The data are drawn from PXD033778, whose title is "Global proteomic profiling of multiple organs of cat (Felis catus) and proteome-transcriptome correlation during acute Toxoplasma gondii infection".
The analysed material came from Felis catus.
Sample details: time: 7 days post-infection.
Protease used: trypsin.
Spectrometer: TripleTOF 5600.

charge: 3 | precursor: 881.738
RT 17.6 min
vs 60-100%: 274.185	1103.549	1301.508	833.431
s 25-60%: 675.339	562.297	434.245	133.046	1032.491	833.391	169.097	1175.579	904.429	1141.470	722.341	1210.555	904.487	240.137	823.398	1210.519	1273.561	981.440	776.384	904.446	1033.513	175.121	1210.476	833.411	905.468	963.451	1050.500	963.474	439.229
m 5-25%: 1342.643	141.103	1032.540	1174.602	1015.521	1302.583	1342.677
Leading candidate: (itraq8)-EQC(cam)TGTC(cam)C(cam)PAAAQAGTGQTDVR (99%)
Formula: C96[13C]7H171N34[15N]O40S3
Explained intensity: 49%
Bonds covered: 13 of 21
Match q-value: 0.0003
Organism: Felis catus
Neutral mass: 2642.192 Da
Labelled peaks: 141.103: internal-PA-CO, 169.097: internal-PA, 175.121: y1, 274.185: y2, 439.229: internal-PAAAQ, 675.339: y6, 722.341: b3, 776.384: y7, 823.398: b4, 833.411: y8, 904.446: y9, 963.451: b6-H2O, 1032.491: y10, 1103.549: y11, 1141.470: b7, 1174.602: y12, 1301.508: b8, 1342.677: y14